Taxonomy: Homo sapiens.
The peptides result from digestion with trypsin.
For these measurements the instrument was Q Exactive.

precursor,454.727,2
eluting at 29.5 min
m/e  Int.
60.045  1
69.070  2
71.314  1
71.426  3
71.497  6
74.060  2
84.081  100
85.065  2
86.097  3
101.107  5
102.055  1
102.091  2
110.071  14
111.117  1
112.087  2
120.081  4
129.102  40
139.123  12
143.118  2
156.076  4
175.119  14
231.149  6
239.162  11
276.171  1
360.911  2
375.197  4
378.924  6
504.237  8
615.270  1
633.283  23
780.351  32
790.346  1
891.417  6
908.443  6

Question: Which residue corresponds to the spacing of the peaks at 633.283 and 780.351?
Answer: Subtraction gives 147.068, which matches the residue mass of phenylalanine (F) (147.068).

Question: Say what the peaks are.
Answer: 175.119 y1, 375.197 y3, 504.237 y4, 633.283 y5, 780.351 y6, 276.171 b2, 615.270 y5-H2O, 101.107 a1, 908.443 precursor, 84.081 immonium K-NH3, 102.055 immonium E, 112.087 immonium R-NH3, 120.081 immonium F

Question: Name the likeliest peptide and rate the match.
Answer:
1. KFEEAER (prob. 0.99)

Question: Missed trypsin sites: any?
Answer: 1, C-terminal to K1.

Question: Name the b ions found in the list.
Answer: b2.

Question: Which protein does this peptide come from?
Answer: Glucosidase 2 subunit beta (PRKCSH, P14314), residues 376 to 382.